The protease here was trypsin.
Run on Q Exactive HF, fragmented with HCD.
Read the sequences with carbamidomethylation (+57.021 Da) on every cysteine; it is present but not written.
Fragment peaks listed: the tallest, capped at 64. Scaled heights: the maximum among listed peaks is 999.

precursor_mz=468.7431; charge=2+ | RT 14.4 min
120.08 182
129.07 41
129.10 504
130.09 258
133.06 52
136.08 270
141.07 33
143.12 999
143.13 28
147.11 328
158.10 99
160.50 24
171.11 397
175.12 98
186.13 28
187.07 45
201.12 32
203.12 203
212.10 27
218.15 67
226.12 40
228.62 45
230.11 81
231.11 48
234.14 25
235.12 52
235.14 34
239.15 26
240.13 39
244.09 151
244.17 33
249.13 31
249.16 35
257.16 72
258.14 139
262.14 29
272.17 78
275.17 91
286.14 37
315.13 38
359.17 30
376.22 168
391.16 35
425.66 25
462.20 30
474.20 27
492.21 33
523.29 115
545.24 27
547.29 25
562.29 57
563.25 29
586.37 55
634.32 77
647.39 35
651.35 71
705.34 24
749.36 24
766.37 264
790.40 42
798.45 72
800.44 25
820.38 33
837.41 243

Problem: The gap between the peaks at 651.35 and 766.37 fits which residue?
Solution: Here the gap is 115.02, a match for aspartate (D) with its residue mass of 115.03.

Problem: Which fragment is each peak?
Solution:
y1: 147.11
y2: 275.17
y3: 376.22
y4: 523.29
y5: 651.35
y6: 766.37
y7: 837.41
b2: 171.11
b3: 286.14
y1-H2O: 129.10
y1-NH3: 130.09
y2-H2O: 257.16
y5-NH3: 634.32
y7-NH3: 820.38
a2: 143.12
a3: 258.14
internal AD: 187.07
internal TQ-H2O: 212.10
internal TQ: 230.11
internal FT-H2O: 231.11
internal DQ: 244.09
internal FT: 249.13
internal ADQ: 315.13
internal DQF: 391.16
internal DQFT: 492.21
imm. F: 120.08

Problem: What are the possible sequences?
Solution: VADQFTQK - 99%

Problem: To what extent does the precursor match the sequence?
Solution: Theoretical m/z = 468.7429, thus error = +0.4 ppm.

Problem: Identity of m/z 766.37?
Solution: What appears at m/z 766.37 is y6, namely the last 6 residues (DQFTQK), charge 1+.

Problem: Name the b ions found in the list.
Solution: b2 and b3.

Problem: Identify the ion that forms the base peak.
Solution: At m/z 143.12 the ion is a2, which denotes the first 2 residues (VA), charge 1+, minus CO.